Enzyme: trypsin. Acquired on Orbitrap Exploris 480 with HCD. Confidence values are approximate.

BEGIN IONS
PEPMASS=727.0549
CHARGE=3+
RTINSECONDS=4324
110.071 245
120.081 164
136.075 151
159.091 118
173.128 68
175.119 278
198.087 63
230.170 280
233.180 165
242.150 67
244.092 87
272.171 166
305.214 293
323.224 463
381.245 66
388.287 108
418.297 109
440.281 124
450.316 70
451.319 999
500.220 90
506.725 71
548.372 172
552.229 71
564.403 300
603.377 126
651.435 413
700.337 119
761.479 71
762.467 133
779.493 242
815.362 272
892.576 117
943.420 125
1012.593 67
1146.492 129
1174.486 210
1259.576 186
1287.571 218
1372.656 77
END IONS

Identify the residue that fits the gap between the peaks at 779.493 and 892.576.
Gap 113.083: leucine or isoleucine (L/I), residue mass 113.084.

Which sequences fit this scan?
1) GNRGDSIDQC[Carbamidomethyl]ALIQSIK[TMTpro] (prob. 99%)

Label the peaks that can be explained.
m/z 451.319: y1
m/z 651.435: y3
m/z 564.403: y2
m/z 305.214: tag ion
m/z 815.362: b8
m/z 779.493: y4
m/z 1287.571: b12
m/z 1174.486: b11
m/z 1259.576: a12
m/z 762.467: y4-NH3
m/z 1146.492: a11
m/z 943.420: b9
m/z 700.337: b7
m/z 892.576: y5
m/z 500.220: b5
m/z 244.092: int DQ
m/z 761.479: y4-H2O
m/z 552.229: b10 2+
m/z 242.150: int IQ
m/z 381.245: y4-H2O 2+